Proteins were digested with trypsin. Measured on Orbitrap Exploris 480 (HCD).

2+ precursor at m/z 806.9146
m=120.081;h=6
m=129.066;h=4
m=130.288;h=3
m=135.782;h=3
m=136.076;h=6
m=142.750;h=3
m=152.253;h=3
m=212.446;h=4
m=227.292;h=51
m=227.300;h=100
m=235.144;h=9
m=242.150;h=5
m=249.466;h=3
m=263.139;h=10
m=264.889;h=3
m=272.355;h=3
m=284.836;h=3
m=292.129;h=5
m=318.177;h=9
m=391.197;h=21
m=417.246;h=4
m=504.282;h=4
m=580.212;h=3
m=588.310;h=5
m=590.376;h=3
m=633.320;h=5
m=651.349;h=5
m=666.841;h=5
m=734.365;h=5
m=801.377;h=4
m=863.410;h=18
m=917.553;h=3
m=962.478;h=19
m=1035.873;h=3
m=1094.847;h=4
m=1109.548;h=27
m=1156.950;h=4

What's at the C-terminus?
Lysine, written K.

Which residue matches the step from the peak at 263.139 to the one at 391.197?
It works out to 128.058, which fits glutamine (Q) (residue mass 128.059).

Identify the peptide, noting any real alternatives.
VYQLFVETTDVNGK
Est. probability: 0.99

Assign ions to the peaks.
120.08 [Imm-F], 136.08 [Imm-Y], 235.14 [a2], 242.15 [QL internal], 263.14 [b2], 292.13 [YQ internal], 318.18 [y3], 391.20 [b3], 417.25 [y4], 504.28 [b4], 633.32 [y6], 651.35 [b5], 666.84 [y12-18(2+)], 734.37 [y7], 863.41 [y8], 962.48 [y9], 1109.55 [y10]

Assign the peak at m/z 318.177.
m/z 318.177 is assigned as y3, that is, the last 3 residues (NGK), charge 1+.

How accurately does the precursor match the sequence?
Using the theoretical m/z of 806.9145, one obtains an error of +0.1 ppm.

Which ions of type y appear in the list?
y3, y4, y6, y7, y8, y9 and y10.

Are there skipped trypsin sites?
Missed cleavages: none.